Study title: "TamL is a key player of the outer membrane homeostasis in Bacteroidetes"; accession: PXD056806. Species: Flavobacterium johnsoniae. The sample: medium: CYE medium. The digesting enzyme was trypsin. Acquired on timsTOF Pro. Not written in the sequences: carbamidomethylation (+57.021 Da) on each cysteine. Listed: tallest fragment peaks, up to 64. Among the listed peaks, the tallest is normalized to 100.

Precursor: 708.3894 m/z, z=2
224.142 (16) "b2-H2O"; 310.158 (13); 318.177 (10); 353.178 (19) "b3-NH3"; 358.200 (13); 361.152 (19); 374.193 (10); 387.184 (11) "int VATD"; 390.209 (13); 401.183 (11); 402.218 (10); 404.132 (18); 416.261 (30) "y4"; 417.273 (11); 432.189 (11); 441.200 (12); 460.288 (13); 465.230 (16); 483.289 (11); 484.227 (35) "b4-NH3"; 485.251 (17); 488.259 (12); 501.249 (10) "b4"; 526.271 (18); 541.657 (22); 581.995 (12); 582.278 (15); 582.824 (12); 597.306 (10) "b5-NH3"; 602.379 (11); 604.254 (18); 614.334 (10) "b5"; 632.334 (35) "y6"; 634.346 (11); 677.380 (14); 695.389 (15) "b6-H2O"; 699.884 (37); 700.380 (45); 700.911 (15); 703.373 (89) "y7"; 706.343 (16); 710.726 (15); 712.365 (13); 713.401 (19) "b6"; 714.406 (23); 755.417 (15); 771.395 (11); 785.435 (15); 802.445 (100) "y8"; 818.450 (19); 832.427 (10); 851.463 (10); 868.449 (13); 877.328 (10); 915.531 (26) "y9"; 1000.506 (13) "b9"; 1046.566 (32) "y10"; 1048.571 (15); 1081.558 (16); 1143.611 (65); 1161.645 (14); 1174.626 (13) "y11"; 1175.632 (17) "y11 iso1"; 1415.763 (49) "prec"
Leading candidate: QIQMLVATDVAAR [almost certain, 99%]
Theoretical neutral mass: 1414.7602 Da | Error: +2.8 ppm | Explained intensity: 43% | Bond coverage: 7 of 12 | Measured neutral mass: 1414.764 Da